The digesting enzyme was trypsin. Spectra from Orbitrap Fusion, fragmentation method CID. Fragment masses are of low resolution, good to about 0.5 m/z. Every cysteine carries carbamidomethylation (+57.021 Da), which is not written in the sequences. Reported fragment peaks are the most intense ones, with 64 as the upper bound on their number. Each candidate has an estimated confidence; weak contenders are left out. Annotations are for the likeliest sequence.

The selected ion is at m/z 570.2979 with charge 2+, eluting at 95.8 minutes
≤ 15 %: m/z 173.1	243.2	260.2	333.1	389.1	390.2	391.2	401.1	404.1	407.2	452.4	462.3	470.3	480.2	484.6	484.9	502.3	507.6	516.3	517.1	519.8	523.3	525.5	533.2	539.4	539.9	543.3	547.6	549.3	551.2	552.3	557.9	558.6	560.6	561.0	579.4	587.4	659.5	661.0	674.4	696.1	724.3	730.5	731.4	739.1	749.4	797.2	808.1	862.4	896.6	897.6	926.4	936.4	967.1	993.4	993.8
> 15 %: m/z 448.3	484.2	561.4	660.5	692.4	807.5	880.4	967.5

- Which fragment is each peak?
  {"b2": 173.1, "y2-NH3": 243.2, "y2": 260.2, "b3": 333.1, "y3": 391.2, "y4": 448.3, "b4-H2O": 462.3, "b4": 480.2, "y8^2": 484.2, "y9^2": 519.8, "b5": 579.4, "y6": 660.5, "b6-H2O": 674.4, "b6": 692.4, "b7-H2O": 731.4, "b7": 749.4, "y7": 807.5, "b8-H2O": 862.4, "b8": 880.4, "y8": 967.5, "b9": 993.4}

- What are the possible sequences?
  TACFVLGMLK
P(correct): 99%

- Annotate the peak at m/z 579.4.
  m/z 579.4 = b5; the first 5 residues (TACFV), charge 1+.